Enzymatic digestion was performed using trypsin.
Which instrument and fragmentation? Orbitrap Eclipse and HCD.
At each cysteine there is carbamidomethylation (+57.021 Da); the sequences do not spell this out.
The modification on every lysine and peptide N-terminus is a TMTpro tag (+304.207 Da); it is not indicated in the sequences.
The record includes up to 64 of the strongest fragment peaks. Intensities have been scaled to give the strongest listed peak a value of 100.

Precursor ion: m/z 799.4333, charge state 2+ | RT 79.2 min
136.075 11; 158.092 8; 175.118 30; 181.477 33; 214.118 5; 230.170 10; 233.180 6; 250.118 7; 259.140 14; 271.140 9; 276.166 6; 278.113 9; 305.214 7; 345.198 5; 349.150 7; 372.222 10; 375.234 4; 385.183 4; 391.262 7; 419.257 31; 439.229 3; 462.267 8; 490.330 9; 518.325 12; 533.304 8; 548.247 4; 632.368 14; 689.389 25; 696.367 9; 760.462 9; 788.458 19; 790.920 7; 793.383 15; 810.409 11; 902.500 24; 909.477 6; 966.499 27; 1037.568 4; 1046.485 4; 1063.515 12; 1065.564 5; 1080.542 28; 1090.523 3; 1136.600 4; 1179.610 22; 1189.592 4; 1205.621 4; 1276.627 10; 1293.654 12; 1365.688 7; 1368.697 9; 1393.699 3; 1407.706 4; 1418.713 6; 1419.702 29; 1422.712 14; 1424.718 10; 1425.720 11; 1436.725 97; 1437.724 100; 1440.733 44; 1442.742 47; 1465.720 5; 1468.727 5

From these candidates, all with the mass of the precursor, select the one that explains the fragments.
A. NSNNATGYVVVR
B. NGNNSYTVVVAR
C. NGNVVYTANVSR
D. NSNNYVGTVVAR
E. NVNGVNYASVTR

E, which is NVNGVNYASVTR. Matched b and y fragment ions: 3 for A, 3 for B, 7 for C, 3 for D and 19 for E.

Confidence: 99%
Assigned peaks:
136.08 imm(Y)
158.09 y1-NH3
175.12 y1
214.12 int. VN
250.12 int. NY-CO
259.14 y2-NH3
271.14 int. VNG
276.17 y2
278.11 int. NY
305.21 whole tag
349.15 int. NYA
375.23 y3
385.18 int. NGVN
391.26 a1
419.26 b1
462.27 y4
490.33 a2
518.33 b2
533.30 y5
632.37 b3
689.39 b4
696.37 y6
760.46 a5
788.46 b5
790.92 precursor-NH3 2+
793.38 y7-NH3
810.41 y7
902.50 b6
909.48 y8
966.50 y9
1037.57 a7
1063.52 y10-NH3
1065.56 b7
1080.54 y10
1136.60 b8
1179.61 y11
1205.62 b9-H2O